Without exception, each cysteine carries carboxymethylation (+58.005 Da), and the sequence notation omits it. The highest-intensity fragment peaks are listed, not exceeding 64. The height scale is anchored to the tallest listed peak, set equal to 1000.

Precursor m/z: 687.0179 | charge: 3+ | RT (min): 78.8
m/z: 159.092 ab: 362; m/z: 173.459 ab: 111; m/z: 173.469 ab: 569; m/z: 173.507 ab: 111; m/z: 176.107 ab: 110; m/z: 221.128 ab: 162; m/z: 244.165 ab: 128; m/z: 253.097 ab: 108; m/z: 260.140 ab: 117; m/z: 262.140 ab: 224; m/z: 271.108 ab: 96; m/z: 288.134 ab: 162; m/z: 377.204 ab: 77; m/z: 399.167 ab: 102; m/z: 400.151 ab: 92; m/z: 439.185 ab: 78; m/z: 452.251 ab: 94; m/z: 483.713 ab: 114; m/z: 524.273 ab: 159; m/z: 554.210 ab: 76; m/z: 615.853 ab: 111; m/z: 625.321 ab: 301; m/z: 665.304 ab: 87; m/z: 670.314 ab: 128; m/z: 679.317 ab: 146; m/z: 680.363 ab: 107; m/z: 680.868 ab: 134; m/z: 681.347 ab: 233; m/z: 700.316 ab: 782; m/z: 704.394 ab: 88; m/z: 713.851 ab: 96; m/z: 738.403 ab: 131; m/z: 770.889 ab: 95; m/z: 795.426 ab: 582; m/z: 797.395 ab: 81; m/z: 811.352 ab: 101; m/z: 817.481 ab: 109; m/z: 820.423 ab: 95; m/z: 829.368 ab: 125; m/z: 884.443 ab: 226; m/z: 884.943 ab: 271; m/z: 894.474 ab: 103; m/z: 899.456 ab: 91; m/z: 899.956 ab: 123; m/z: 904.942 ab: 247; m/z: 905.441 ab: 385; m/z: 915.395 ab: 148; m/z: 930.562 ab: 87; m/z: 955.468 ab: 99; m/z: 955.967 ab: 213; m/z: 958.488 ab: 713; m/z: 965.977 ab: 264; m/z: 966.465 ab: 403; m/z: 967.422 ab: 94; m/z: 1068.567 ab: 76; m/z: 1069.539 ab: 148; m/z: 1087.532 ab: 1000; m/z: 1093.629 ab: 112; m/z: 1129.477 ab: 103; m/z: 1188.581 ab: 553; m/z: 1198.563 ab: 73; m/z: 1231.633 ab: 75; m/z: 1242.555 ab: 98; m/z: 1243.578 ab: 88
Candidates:
1. KYEVLALLYHEPPEDDK [0.99]
Modified residues: none; Molecular formula: C95H143N21O30; Monoisotopic mass: 2058.0310 Da; Error: +0.4 ppm; Explained intensity: 30%; Bonds covered: 10 of 16; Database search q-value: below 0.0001; Source protein: Calsequestrin (CASQ1, A0A8D0QQ55); Measured neutral mass: 2058.032 Da; Order not fixed by the main ion series: E3-L5, P12-D15, D16-K17
Labelled peaks: 700.316 y6 | 884.943 y15(2+)+i | 965.977 y16(2+) | 681.347 precursor-NH3(3+) | 884.443 y15(2+) | 262.140 y2 | 680.868 b11(2+)+i | 829.368 y7 | 899.956 b15(2+)+i | 483.713 y8(2+) | 1093.629 b9 | 615.853 b10(2+) | 817.481 b7 | 680.363 b11(2+) | 1129.477 y9 | 811.352 y7-H2O | 1242.555 y10 | 713.851 y12(2+) | 899.456 b15(2+) | 704.394 b6 | 930.562 b8 | 439.185 int(PPED) | 554.210 int(PPEDD)
Likely also present: WTEYGLTFTEK [z=2] - 288.134 b2 | 377.204 y3 | 524.273 y4 | 625.321 y5 | 738.403 y6 | 795.426 y7 | 958.488 y8 | 1087.532 y9 | 1188.581 y10

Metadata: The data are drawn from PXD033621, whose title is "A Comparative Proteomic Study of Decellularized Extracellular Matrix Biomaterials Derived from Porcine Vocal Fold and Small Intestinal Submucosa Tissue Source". Biological source: Sus scrofa. The study compares the proteomes of decellularized extracellular matrix (dECM) biomaterials from two porcine tissue sources. Native vocal fold tissue, vocal fold dECM, and a commercial small intestinal submucosa dECM were each analysed in six runs. Sample details: material: vocal fold; treatment: native (not decellularized). Enzyme: trypsin. Acquisition instrument: Orbitrap Fusion.